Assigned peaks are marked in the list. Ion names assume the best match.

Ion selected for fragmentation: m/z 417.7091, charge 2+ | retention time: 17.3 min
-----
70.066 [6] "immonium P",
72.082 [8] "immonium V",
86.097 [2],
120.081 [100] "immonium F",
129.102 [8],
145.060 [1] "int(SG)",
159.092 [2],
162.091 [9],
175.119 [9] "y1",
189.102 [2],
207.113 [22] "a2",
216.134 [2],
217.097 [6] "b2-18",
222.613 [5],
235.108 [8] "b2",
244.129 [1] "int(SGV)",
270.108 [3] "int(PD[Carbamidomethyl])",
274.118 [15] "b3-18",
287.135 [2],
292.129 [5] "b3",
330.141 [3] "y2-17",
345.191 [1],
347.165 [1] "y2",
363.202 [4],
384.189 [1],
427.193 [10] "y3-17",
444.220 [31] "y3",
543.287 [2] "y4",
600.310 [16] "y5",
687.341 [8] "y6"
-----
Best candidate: FSGVPD[Carbamidomethyl]R [90%]
Matched intensity: 87% | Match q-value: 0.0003 | Observed mass: 833.404 Da

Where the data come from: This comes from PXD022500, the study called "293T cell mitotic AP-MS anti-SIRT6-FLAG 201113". The sample was sourced from Homo sapiens. Recorded for this sample: strain: HEK293T; material: cells; treatment: paclitaxel (mitotic arrest); time: mitosis; medium: DMEM with 10% fetal bovine serum; extract: anti-FLAG immunoprecipitation, in-gel digest. Protease for the digest: trypsin. Spectra were recorded on Q Exactive HF using HCD fragmentation.